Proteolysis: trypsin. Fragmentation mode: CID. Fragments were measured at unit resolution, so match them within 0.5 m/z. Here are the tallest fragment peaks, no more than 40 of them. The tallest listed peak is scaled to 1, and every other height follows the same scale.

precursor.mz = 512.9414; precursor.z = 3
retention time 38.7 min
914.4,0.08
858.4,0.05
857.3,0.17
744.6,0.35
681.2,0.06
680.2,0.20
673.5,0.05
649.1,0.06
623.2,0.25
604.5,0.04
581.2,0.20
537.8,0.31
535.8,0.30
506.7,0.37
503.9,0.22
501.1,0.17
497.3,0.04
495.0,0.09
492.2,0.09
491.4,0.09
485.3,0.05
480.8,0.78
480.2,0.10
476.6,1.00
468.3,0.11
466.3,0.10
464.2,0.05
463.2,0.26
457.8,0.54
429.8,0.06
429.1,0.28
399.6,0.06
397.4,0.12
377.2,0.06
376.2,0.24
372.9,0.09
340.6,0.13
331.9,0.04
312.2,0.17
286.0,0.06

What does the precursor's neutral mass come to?
By the relation M = (m/z − 1.00728) × 3, M is 1535.802 Da.

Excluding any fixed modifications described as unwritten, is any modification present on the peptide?
Yes, the peptide bears a TMT 6/10/11-plex tag on the N-terminus, carbamidomethylation on C8 and a TMT 6/10/11-plex tag on K10.

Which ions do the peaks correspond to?
376.2,y1 +K(+229.16)
463.2,y2 +S
623.2,y3 +C(+57.02)
312.2,y3++
680.2,y4 +G
340.6,y4++
397.4,y5++ +L
468.3,y7++ +AA
372.9,b5++
857.3,b6 +L
429.1,b6++
914.4,b7 +G
457.8,b7++
537.8,b8++ +C(+57.02)
581.2,b9++ or y9-H2O++
506.7,precursor-H2O+++
377.2,y1 13C
464.2,y2 13C
681.2,y4 13C
858.4,b6 13C

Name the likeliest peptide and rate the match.
* (+229.16)-QDEAALGC(+57.02)SK(+229.16) (0.99)

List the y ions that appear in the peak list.
y1, y2, y3, y4, y5 and y7.

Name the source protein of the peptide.
Ectopic P granules protein 5 homolog (Epg5, Q80TA9, Mus musculus), residues 177 to 186.

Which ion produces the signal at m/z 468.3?
The ion at m/z 468.3 is y7++, corresponding to the last 7 residues (AALGCSK), charge 2+.

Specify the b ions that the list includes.
b5, b6, b7 and b8.